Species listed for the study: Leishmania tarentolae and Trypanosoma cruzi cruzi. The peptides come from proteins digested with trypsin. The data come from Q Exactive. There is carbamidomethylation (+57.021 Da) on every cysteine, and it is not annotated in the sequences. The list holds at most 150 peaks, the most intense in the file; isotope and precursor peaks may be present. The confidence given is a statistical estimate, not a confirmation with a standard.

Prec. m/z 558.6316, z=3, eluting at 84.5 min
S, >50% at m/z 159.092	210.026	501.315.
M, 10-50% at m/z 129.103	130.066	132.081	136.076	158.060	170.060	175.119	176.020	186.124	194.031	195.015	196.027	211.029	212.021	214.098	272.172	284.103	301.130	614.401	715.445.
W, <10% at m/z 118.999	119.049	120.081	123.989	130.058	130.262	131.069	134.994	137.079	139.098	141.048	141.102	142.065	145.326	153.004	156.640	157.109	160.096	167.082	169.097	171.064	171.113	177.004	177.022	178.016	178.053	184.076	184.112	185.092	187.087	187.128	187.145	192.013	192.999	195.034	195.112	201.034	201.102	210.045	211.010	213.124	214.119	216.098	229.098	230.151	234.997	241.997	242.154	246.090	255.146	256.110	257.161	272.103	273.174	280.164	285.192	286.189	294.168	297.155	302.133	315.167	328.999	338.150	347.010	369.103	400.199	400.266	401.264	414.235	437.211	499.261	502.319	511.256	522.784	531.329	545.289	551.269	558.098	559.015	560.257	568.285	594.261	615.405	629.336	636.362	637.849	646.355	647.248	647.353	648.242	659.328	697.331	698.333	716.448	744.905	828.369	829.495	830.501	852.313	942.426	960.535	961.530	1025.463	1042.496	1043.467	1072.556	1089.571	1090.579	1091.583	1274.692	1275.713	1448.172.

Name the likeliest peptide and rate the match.
WNVGKEMNTLTKPR, 0.99

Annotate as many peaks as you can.
159.092  immonium W
501.315  y4
284.103  b2-NH3
272.172  y2
186.124  int(GK)
301.130  b2
614.401  y5
715.445  y6
175.119  y1
829.495  y7
400.266  y3
1089.571  y9
960.535  y8
502.319  y4 M+1
160.096  immonium W M+1
697.331  b6-NH3
1043.467  b9-NH3
716.448  y6 M+1
1090.579  y9 M+1
255.146  y2-NH3
637.849  y11²⁺
400.199  b3
315.167  int(GKE)
1274.692  y11
214.119  int(NV)
830.501  y7 M+1
285.192  int(VGK)
828.369  b7-NH3
615.405  y5 M+1
273.174  y2 M+1
230.151  int(TK)
545.289  y9²⁺
414.235  int(VGKE)
568.285  b5-NH3
1072.556  y9-NH3
297.155  int(GKE-H2O)
187.128  int(GK) M+1
942.426  b8-NH3
302.133  b2 M+1
157.109  y1-H2O
698.333  b6-NH3 M+1
1091.583  y9 M+2
629.336  y11-NH3²⁺
216.098  int(NT)
242.154  y4-H2O²⁺
246.090  int(MN)